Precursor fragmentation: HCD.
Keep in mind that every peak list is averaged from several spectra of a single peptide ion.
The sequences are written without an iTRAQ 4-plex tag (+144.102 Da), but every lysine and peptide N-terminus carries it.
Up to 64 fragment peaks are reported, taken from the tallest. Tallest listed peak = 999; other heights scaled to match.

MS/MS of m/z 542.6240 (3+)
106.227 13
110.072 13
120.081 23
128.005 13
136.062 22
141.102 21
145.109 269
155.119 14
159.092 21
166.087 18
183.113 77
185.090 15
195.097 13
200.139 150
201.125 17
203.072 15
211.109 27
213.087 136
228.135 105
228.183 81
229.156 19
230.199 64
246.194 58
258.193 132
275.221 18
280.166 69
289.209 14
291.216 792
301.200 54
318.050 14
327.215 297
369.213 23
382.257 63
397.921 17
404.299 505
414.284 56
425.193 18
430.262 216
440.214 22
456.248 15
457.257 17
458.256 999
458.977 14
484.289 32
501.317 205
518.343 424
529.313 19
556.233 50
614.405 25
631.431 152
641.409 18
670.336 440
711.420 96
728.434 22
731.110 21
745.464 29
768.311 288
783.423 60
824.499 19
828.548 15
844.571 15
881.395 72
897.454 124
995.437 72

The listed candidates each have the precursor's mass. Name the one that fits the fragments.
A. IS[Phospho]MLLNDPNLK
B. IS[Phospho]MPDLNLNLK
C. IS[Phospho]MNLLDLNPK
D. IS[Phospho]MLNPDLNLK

Candidate B. Number of matched b and y ions: 6 for A, 11 for B, 4 for C and 8 for D.

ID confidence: 0.99
Labelled peaks:
145.11	tag ion
185.09	internal-PD-CO
200.14	internal-LN-CO
213.09	internal-PD
228.14	internal-LN
230.20	a1
258.19	b1
291.22	y1
327.22	b2-H3PO4
404.30	y2
425.19	b2
440.21	internal-PDLN
456.25	internal-DLNL
458.26	b3-H3PO4
501.32	y3-NH3
518.34	y3
556.23	b3
614.41	y4-NH3
631.43	y4
670.34	b5-H3PO4
728.43	y5-NH3
745.46	y5
768.31	b5
783.42	b6-H3PO4
881.40	b6
897.45	b7-H3PO4
995.44	b7